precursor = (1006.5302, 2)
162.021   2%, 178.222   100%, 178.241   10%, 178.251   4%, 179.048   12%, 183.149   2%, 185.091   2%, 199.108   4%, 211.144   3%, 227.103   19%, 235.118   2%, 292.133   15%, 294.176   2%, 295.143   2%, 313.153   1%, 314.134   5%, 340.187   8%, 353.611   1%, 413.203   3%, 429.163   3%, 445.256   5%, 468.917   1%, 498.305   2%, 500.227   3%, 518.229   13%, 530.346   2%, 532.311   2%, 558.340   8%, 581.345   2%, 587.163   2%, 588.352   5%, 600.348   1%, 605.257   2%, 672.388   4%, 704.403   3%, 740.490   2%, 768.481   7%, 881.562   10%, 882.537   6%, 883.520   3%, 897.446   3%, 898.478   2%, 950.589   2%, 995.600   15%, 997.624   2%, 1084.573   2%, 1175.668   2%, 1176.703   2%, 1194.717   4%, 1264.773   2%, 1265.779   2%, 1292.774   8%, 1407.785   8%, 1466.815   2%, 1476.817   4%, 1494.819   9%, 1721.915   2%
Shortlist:
* IPLPHPLINPTVDSPEIC(+57.02): very strong
Mods: carbamidomethylation on C18; Molecular formula: C91H146N22O27S; Matched intensity: 44%; Backbone bonds with an ion: 10 of 17; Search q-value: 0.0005; Observed mass: 2011.046 Da; Cleavage: one end was not made by the enzyme
Interpreted peaks: y_1 179.048 | a_2 183.149 | b_2 211.144 | y_2 292.133 | int. NPT 313.153 | int. SPE 314.134 | int. PEI 340.187 | int. PTVD 413.203 | int. DSPE 429.163 | int. PLPH 445.256 | b_9++ 498.305 | y_4 518.229 | a_5 530.346 | b_5 558.340 | b_11-H2O++ 588.352 | y_5 605.257 | b_13++ 704.403 | b_7 768.481 | b_8 881.562 | b_9 995.600 | a_12 1264.773 | a_12 M+1 1265.779 | b_12 1292.774 | b_13 1407.785 | b_14-H2O 1476.817 | b_14 1494.819

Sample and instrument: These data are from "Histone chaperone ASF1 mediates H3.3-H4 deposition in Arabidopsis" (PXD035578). The sample derives from Arabidopsis thaliana. Proteolytic enzyme: trypsin. Acquired with HCD fragmentation.